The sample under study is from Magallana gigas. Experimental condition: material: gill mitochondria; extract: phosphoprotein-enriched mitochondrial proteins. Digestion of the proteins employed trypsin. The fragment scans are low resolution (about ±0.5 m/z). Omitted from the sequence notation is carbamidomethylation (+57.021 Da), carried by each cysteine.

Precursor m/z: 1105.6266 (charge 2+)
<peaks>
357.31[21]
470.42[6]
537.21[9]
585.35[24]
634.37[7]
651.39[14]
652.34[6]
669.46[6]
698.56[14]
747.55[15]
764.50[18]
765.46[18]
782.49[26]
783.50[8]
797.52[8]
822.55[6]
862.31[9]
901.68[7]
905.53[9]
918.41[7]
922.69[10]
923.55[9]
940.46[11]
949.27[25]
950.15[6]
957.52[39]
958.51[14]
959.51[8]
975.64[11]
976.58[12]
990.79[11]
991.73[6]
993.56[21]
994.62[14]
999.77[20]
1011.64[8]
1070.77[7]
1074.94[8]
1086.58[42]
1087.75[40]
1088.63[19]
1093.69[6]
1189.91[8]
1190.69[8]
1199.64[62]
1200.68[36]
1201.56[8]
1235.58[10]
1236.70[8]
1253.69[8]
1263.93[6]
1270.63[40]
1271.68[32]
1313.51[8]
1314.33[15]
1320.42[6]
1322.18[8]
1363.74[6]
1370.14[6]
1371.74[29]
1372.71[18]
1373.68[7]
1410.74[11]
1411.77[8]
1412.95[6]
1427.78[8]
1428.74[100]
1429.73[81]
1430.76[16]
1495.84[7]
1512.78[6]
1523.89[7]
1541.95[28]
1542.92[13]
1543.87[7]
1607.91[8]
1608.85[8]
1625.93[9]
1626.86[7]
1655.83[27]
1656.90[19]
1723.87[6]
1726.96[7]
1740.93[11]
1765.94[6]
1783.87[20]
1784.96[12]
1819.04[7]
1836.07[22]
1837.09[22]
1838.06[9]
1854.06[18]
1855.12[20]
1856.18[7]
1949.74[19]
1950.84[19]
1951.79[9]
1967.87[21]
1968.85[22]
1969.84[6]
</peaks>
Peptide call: VLTIGANLGTALECVLDIIPK (prob. 0.99)
Modifications: only the fixed ones
Chemical formula: C99H172N24O30S
Error: -0.2 ppm
Backbone bonds with an ion: 17 of 20
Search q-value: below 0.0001
Measured neutral mass: 2209.239 Da
Residues whose order the peaks leave open: V1-L2, I19-K21
Marked peaks:
357.31,y3
470.42,y4
585.35,y5
698.56,y6
797.52,y7
957.52,y8
1086.58,y9
1199.64,y10
1270.63,y11
1371.74,y12
1428.74,y13
1541.95,y14
1655.83,y15
1726.96,y16
1783.87,y17
949.27,y18(2+)
999.77,y19(2+)
669.46,b7
782.49,b8
1011.64,b11
1512.78,b15
1625.93,b16
1740.93,b17
1854.06,b18
1410.74,y13-H2O
1523.89,y14-H2O
1765.94,y17-H2O
651.39,b7-H2O
764.50,b8-H2O
822.55,b9-NH3
993.56,b11-H2O
1495.84,b15-NH3
1607.91,b16-H2O
1723.87,b17-NH3
1836.07,b18-H2O
940.46,b10 or y8-NH3
783.50,b8 iso1
958.51,y8 iso1
994.62,b11-H2O iso1
1200.68,y10 iso1
1271.68,y11 iso1
1372.71,y12 iso1
1429.73,y13 iso1
1542.92,y14 iso1
1626.86,b16 iso1
1656.90,y15 iso1
1784.96,y17 iso1
1837.09,b18-H2O iso1
1855.12,b18 iso1